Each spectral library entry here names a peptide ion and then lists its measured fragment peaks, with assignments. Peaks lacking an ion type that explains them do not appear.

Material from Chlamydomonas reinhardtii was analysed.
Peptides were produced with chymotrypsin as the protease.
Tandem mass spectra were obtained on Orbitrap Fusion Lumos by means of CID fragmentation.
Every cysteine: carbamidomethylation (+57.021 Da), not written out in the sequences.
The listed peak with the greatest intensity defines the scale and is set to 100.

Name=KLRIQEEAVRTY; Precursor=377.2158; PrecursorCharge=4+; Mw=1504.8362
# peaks
269.653 | 12 y4(2+),
283.129 | 6 y2,
299.843 | 5 b7(3+),
305.171 | 5 y5(2+),
323.522 | 12 b8(3+),
356.545 | 13 b9(3+),
384.740 | 6 b6(2+),
408.578 | 13 b10(3+),
439.230 | 58 y3,
442.261 | 15 b11(3+),
449.261 | 65 b7(2+),
475.775 | 13 b8-H2O(2+),
484.780 | 100 b8(2+),
538.298 | 41 y4,
609.335 | 6 y5
$$$$
Estimated confidence: firm, 99%